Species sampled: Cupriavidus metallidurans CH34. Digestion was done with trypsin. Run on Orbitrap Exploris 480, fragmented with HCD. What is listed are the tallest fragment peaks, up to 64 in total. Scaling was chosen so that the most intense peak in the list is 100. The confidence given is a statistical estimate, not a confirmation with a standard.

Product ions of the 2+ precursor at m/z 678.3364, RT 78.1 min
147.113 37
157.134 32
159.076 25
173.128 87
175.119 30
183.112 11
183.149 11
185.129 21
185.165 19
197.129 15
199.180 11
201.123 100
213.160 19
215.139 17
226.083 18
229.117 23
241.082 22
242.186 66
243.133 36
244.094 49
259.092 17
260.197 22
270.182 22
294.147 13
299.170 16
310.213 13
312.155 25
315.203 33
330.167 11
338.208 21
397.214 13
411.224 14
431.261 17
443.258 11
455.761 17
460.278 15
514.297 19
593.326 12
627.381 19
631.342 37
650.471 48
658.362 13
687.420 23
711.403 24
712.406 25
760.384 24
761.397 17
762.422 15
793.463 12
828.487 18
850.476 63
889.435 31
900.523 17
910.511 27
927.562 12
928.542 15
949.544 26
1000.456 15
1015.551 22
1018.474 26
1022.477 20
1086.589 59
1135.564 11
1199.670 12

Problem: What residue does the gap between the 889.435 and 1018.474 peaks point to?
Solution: The spacing comes out at 129.039. That corresponds to glutamate (E), residue mass 129.043.

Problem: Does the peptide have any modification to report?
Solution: Yes. Mods: cyclisation to pyroglutamate on the N-terminus.

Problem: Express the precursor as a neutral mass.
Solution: 1354.658 Da. Working: subtract the proton mass 1.00728 from the m/z, then multiply by 2.

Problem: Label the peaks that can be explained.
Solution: 147.113 y1+, 260.197 y2+, 460.278 y4+, 631.342 y6+, 760.384 y7+, 889.435 y8+, 1018.474 y9+, 338.208 b3+, 242.186 y2-H2O+, 1000.456 y9-H2O+, 197.129 a2+, 310.213 a3+

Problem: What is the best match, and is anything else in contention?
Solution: [-17.0265]-QLIEEEGNAELK - 99%

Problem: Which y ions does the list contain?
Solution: y1, y2, y4, y6, y7, y8 and y9.

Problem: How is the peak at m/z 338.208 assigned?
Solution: What appears at m/z 338.208 is b3+, namely the first 3 residues (QLI), charge 1+.

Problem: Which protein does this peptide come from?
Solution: Putative iron-sulfur cluster insertion protein ErpA (erpA, Q1LRC6), residues 29 to 40.